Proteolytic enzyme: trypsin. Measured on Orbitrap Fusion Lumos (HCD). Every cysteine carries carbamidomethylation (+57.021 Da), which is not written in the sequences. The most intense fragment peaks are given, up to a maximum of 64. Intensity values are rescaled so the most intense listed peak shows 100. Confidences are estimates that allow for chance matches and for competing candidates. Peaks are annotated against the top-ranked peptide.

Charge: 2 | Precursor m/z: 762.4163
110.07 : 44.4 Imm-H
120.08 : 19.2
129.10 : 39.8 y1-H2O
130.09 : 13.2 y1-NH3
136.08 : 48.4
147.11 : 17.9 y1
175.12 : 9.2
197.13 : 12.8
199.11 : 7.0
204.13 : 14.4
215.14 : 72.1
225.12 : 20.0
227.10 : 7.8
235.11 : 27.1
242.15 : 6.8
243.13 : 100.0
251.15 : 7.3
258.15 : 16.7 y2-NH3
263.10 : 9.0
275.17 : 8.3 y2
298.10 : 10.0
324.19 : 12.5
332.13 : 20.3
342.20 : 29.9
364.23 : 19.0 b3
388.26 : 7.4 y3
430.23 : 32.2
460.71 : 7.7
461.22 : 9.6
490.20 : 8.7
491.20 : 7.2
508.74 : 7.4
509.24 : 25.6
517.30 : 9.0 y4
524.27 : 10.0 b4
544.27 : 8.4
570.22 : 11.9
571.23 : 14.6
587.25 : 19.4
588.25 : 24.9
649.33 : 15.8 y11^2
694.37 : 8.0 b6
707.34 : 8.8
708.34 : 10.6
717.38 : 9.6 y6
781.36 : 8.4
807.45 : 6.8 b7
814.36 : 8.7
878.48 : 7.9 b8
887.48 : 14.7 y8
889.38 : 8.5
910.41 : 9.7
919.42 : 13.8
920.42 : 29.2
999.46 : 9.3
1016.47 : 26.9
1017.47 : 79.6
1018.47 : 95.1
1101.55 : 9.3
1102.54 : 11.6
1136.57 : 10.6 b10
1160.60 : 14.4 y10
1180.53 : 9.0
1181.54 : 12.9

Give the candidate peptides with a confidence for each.
ILHCLGLAEEIQK - 99%
Probably mixed in: ELVYPPDYNPEGK, charge 2, m/z 760.87; its peaks: y2 204.13, b2 243.13, b3 342.20, y4 430.23, y5 544.27, y6 707.34, y8 919.42, y9 1016.47